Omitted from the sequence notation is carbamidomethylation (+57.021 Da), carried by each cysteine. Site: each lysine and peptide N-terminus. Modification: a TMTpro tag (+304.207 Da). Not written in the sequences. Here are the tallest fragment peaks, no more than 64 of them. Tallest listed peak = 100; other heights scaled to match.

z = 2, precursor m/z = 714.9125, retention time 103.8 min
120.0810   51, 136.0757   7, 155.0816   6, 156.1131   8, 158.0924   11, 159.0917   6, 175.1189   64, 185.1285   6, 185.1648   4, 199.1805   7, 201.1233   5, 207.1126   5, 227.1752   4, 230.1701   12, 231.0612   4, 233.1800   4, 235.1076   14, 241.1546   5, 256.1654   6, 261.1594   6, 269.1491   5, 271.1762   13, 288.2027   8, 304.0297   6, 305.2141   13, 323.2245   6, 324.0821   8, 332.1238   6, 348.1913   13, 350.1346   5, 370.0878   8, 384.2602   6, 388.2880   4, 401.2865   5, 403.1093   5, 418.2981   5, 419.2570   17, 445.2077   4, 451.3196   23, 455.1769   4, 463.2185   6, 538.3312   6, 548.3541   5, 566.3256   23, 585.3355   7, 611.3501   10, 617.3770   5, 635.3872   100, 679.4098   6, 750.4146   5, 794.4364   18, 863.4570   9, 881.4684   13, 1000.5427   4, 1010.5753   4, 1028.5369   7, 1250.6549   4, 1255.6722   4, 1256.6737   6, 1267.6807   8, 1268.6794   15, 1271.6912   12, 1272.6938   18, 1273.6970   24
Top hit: NFIDSFLIR
Estimated confidence: secure
Also possible: none in contention
Mods: only the fixed ones; Chemical formula: C61[13C]7H106N14[15N]2O17; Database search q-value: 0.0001; Stretches of unproven order: none
Annotated peaks:
635.3872 y5
175.1189 y1
120.0810 F immonium
566.3256 b2
794.4364 b4
419.2570 b1
235.1076 int. SF
305.2141 cleaved tag
271.1762 y2-NH3
348.1913 int. SFL
881.4684 b5
158.0924 y1-NH3
863.4570 b5-H2O
288.2027 y2
1028.5369 b6
199.1805 int. LI-CO
538.3312 a2
384.2602 y3-NH3
463.2185 int. FIDS
679.4098 b3
332.1238 int. DSF-H2O
261.1594 int. FI
401.2865 y3
750.4146 y6
207.1126 int. SF-CO
617.3770 y5-H2O
548.3541 y4
350.1346 int. DSF
227.1752 int. LI
1010.5753 y8
1000.5427 a6

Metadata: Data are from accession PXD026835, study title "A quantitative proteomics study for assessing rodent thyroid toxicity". This sample is of Rattus norvegicus origin. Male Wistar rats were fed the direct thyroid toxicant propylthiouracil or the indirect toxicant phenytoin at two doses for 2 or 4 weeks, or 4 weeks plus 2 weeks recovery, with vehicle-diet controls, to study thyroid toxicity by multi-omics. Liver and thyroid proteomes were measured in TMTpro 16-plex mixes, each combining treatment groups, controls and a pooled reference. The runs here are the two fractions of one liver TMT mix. Sample details: strain: Wistar (RjHan:WI), male; material: liver; fraction: 2. Protease for the digest: trypsin. The instrument was Q Exactive HF, and the fragmentation method was HCD.